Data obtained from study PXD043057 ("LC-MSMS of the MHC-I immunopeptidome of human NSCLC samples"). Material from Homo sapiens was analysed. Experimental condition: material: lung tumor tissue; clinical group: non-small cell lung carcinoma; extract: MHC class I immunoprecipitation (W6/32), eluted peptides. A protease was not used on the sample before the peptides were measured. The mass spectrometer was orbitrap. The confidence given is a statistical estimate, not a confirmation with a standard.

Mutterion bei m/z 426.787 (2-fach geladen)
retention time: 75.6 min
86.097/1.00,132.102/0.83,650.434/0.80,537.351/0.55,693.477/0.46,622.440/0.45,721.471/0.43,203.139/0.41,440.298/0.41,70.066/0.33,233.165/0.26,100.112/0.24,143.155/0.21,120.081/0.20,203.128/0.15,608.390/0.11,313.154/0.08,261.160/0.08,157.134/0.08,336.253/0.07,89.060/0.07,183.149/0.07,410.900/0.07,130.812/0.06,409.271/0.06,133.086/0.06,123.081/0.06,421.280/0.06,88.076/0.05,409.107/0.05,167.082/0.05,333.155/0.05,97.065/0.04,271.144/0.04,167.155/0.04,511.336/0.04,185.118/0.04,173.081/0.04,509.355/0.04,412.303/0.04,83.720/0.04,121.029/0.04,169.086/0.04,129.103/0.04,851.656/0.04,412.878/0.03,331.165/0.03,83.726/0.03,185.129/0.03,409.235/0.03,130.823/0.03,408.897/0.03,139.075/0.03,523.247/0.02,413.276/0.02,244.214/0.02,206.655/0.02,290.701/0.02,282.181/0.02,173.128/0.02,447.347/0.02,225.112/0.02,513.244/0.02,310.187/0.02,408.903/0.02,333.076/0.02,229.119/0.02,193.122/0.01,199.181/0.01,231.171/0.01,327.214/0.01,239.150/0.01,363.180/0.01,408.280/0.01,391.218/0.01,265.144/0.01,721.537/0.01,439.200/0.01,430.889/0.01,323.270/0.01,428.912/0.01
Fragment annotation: 70.066 imm(P), 86.097 imm(L/I), 132.102 y1, 185.129 y2-H2O, 203.139 y2, 239.150 b2-NH3, 282.181 int ALP, 310.187 b3-NH3, 327.214 b3, 412.303 a4, 413.276 y4, 440.298 b4, 509.355 a5, 537.351 b5, 622.440 a6, 650.434 b6, 693.477 a7, 721.471 b7
First choice: VRALPLAL
Match confidence: 99%
Modified residues: none
Protein match: Thymidine phosphorylase (TYMP, P19971)
Position in protein: 392-399
Taxon: Homo sapiens